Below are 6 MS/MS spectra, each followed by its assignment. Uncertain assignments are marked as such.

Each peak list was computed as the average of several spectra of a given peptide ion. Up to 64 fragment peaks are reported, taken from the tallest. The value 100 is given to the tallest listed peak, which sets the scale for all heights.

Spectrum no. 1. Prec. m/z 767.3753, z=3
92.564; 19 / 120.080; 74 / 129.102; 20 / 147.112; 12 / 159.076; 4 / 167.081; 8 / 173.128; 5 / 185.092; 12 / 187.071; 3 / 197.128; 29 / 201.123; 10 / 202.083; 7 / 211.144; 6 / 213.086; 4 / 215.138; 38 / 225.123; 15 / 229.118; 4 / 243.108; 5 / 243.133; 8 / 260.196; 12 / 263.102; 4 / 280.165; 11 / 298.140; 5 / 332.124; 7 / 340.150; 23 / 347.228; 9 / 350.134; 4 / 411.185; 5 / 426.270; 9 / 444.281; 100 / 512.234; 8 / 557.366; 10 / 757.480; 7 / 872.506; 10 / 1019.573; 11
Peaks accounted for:
| m/z | ion |
|---|---|
| 120.080 | immonium F |
| 129.102 | y1-18 |
| 147.112 | y1 |
| 159.076 | DA-28 internal |
| 167.081 | PS-18 internal |
| 173.128 | SL-28 internal |
| 185.092 | PS internal |
| 187.071 | DA internal |
| 201.123 | SL internal |
| 202.083 | SN internal |
| 211.144 | IP internal |
| 215.138 | a2 |
| 225.123 | b2-18 |
| 229.118 | ID internal |
| 243.108 | NQ internal |
| 243.133 | b2 |
| 260.196 | y2 |
| 263.102 | FD internal |
| 332.124 | FDS-18 internal |
| 340.150 | b3-18 |
| 347.228 | y3 |
| 350.134 | FDS internal |
| 411.185 | b4-18 |
| 426.270 | y4-18 |
| 444.281 | y4 |
| 512.234 | b5-18 |
| 557.366 | y5 |
| 757.480 | y7 |
| 872.506 | y8 |
| 1019.573 | y9 |
Hits: {"EIDATCTFSNQAFDSLIPSLK": "90%"}
Residues the ladder does not order: E1-I2, D3-A12, S15-L16

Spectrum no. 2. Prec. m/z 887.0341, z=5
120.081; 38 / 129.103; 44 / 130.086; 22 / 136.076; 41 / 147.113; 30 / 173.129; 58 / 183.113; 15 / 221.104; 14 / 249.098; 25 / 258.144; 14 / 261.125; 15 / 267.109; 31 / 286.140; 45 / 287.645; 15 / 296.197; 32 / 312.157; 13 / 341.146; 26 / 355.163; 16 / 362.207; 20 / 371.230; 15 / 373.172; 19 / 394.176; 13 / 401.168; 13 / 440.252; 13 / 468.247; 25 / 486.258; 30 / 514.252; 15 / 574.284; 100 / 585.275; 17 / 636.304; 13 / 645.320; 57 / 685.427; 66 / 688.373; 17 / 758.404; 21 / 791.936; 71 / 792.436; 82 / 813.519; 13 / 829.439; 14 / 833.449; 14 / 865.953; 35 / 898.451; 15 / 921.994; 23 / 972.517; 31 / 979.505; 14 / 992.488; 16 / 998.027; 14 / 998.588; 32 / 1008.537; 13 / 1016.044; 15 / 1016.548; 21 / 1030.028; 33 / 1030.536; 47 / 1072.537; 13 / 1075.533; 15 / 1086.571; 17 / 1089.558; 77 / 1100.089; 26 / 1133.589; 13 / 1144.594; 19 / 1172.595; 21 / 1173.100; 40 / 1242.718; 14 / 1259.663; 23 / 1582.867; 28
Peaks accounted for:
| m/z | ion |
|---|---|
| 120.081 | immonium F |
| 129.103 | y1-18 |
| 130.086 | y1-17 |
| 136.076 | immonium Y |
| 147.113 | y1 |
| 249.098 | b2-18 |
| 258.144 | y2-17 |
| 267.109 | b2 |
| 286.140 | N(+0.98)GI internal |
| 287.645 | y5^2+ |
| 362.207 | y3 |
| 574.284 | y5 |
| 645.320 | y6 |
| 758.404 | y7 |
| 829.439 | y8 |
| 921.994 | y17^2+ |
| 979.505 | y18^2+ |
| 1072.537 | y20^2+ |
| 1089.558 | y10 |
| 1172.595 | y22^2+ |
| 1173.100 | y22^2+ iso1 |
| 1259.663 | y12 |
Hits: {"EHQDKFTTSLVYLSDHGESLGEN(+0.98)GIYLHGLPYAIAPDSQK": "90%"}
Residues the ladder does not order: E1-H2, Q3-E18, S19-L20, G21-E22, G24-H28, G29-L30, P31-Y32, P36-D37, S38-Q39

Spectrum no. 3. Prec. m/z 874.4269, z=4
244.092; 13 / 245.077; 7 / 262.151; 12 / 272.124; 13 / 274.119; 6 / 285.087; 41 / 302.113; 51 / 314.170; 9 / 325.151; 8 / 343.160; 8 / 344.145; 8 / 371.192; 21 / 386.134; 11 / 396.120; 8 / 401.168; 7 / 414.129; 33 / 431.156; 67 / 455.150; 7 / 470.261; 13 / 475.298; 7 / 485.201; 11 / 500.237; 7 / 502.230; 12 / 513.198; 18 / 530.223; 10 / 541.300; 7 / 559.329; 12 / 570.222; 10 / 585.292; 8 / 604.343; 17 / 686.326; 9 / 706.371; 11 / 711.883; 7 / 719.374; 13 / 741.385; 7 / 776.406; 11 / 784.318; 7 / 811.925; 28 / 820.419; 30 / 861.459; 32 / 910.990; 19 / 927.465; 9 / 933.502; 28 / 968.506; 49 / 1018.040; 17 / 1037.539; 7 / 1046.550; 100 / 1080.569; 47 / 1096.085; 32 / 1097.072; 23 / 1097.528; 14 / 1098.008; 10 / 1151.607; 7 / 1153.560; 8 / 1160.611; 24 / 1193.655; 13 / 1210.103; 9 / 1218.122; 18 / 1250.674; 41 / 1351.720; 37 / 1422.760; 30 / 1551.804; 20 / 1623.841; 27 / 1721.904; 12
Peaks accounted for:
| m/z | ion |
|---|---|
| 244.092 | b2 |
| 262.151 | y2 |
| 325.151 | b3-18 |
| 343.160 | b3 |
| 686.326 | y12^2+ |
| 927.465 | y8 |
| 1153.560 | y21^2+ |
| 1210.103 | y22^2+ |
| 1218.122 | b22-18^2+ |
Hits: {"ENVMQLFN(+0.98)VLLGDNHGLDIDTLDKDVAHDSR": "70%", "ENVMQLFNVLLGDN(+0.98)HGLDIDTLDKDVAHDSR": "10%", "EN(+0.98)VMQLFNVLLGDNHGLDIDTLDKDVAHDSR": "5%"}

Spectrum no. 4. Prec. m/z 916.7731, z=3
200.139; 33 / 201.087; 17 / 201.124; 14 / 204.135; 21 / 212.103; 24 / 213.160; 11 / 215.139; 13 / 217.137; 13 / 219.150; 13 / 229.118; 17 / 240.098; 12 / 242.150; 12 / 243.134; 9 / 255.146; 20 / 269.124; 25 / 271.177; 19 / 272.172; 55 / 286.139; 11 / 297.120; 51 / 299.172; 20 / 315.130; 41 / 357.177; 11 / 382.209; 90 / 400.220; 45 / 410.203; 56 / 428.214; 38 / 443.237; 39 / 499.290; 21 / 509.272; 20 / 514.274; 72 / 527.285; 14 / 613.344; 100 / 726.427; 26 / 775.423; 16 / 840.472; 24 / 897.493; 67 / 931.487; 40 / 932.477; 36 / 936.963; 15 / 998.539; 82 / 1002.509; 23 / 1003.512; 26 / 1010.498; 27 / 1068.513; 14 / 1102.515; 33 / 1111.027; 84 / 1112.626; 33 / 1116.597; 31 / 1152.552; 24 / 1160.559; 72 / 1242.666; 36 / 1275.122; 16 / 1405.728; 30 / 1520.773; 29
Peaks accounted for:
| m/z | ion |
|---|---|
| 201.087 | b2 |
| 212.103 | NP internal |
| 213.160 | IV internal |
| 215.139 | LT internal |
| 240.098 | b3-18 |
| 255.146 | y2-17 |
| 269.124 | GNP internal |
| 272.172 | y2 |
| 297.120 | b4-18 |
| 299.172 | AGGI internal |
| 315.130 | b4 |
| 400.220 | a5 |
| 410.203 | b5-18 |
| 428.214 | b5 |
| 443.237 | y4 |
| 499.290 | a6 |
| 509.272 | b6-18 |
| 514.274 | y5 |
| 527.285 | b6 |
| 613.344 | y6 |
| 726.427 | y7 |
| 840.472 | y8 |
| 897.493 | y9 |
| 936.963 | y18^2+ |
| 998.539 | y10 |
| 1010.498 | y19^2+ |
| 1102.515 | y21-18^2+ |
| 1152.552 | y22-17^2+ |
| 1242.666 | y12 |
| 1405.728 | y13 |
Hits: {"EAGGIVSDFTGGHN(+0.98)YMLTGNIVAGNPR": "99%"}
Residues the ladder does not order: E1-A2, S7-D8, T10-N14, M16-L17, G24-N25, P26-R27

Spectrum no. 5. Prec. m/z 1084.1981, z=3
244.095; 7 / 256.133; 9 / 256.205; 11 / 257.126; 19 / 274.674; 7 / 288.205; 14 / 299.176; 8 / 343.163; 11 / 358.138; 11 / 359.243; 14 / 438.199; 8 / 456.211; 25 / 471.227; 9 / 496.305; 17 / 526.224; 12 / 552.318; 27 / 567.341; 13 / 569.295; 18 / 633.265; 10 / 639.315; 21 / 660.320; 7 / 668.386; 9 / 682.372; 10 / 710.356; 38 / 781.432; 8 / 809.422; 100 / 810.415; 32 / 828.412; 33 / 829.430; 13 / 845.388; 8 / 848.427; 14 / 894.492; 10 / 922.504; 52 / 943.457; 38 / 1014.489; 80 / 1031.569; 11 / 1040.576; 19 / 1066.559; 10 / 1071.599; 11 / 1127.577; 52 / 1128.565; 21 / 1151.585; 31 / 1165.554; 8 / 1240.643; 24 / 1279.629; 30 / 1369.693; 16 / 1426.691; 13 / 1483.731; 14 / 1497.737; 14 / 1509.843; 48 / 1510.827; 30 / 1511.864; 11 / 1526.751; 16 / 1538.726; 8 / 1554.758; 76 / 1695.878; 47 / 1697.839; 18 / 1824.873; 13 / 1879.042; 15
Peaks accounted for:
| m/z | ion |
|---|---|
| 244.095 | DQ internal |
| 256.133 | PTG internal |
| 288.205 | y2 |
| 359.243 | y3 |
| 456.211 | PTGAE internal |
| 496.305 | y4 |
| 526.224 | b4 |
| 567.341 | y5 |
| 569.295 | PTGAEL internal |
| 639.315 | b5 |
| 668.386 | y6 |
| 710.356 | b6 |
| 781.432 | a7 |
| 809.422 | b7 |
| 810.415 | y7-18 |
| 828.412 | y7 |
| 829.430 | y7 iso1 |
| 848.427 | y16^2+ |
| 922.504 | b8 |
| 943.457 | y8 |
| 1014.489 | y9 |
| 1127.577 | y10 |
| 1128.565 | y10 iso1 |
| 1240.643 | y11 |
| 1369.693 | y12 |
| 1483.731 | y28-17^2+ |
| 1497.737 | y14 |
| 1538.726 | b29^2+ |
| 1695.878 | y16 |
Hits: {"E(-18.01)REELAVIN(+0.98)DQFGAPTGAELLADC(+57.02)TAHAIR": "90%", "E(-18.01)REELAVINDQ(+0.98)FGAPTGAELLADC(+57.02)TAHAIR": "10%"}
Residues the ladder does not order: E1-E4, N9-A14, P15-T16, G17-A18

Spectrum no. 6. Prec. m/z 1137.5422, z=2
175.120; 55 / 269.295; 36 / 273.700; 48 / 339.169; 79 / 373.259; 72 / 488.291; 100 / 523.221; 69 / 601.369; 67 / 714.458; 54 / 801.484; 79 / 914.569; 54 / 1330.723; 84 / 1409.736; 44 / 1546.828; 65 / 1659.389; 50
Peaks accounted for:
| m/z | ion |
|---|---|
| 175.120 | y1 |
| 373.259 | y3 |
| 488.291 | y4 |
| 601.369 | y5 |
| 714.458 | y6 |
| 801.484 | y7 |
| 914.569 | y8 |
| 1330.723 | y12 |
| 1546.828 | y14 |
Hits: {"E(-18.01)N(+0.98)LSDWDTDSDVLSLLDVVR": "90%"}
Residues the ladder does not order: E1-W6, D7-T8, D9-V12

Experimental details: The biological source of the sample is Escherichia coli. Fragmentation: HCD.